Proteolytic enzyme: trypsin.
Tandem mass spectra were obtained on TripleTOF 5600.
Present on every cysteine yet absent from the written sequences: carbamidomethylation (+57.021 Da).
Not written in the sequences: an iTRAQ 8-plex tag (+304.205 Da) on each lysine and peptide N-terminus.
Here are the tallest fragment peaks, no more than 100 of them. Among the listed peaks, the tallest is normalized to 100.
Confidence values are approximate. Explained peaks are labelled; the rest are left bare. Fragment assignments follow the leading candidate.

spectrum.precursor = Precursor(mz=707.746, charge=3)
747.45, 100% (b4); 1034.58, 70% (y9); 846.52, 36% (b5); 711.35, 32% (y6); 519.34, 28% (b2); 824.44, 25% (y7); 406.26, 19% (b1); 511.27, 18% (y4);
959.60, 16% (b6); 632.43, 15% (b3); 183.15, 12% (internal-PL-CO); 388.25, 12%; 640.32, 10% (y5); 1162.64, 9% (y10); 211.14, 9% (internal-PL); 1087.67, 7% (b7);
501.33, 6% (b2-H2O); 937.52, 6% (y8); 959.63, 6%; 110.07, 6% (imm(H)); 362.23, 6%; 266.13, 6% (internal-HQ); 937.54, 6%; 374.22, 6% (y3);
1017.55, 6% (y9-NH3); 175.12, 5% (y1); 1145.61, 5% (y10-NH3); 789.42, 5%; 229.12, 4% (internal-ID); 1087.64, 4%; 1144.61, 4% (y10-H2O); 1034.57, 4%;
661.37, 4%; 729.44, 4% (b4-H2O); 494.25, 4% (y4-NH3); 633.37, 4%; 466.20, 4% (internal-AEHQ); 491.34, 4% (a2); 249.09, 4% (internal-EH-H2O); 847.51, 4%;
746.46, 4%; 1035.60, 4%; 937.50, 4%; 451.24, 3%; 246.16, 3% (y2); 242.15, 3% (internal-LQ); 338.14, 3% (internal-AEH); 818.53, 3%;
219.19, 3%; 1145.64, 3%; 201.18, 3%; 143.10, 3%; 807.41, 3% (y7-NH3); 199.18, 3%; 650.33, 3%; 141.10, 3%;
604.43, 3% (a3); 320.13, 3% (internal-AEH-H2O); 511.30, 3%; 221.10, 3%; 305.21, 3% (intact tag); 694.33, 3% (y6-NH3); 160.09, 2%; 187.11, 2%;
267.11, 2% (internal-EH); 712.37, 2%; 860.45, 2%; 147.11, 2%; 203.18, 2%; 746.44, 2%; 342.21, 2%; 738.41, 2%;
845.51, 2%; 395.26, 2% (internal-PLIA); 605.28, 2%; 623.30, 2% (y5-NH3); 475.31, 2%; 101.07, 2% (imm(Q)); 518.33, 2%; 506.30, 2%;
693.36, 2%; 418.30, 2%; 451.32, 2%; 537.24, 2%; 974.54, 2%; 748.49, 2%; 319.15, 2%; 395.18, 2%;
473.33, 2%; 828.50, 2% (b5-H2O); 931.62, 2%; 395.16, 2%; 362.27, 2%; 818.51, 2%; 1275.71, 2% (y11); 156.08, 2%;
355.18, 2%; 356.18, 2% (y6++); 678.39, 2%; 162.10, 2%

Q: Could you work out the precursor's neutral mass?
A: Result 2120.216 Da; calc: (m/z − 1.00728) × 3.

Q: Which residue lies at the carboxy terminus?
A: It is arginine (R).

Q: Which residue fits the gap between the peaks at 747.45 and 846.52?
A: A residue mass of 99.07, that of valine (V), matches the observed gap of 99.07.

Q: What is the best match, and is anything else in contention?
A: TLIDVLQPLIAEHQAR
Probability correct: 0.99

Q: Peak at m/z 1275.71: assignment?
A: You are looking at y11 at m/z 1275.71, which corresponds to the last 11 residues (LQPLIAEHQAR), charge 1+.

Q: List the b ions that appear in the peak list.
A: b1, b2, b3, b4, b5, b6 and b7.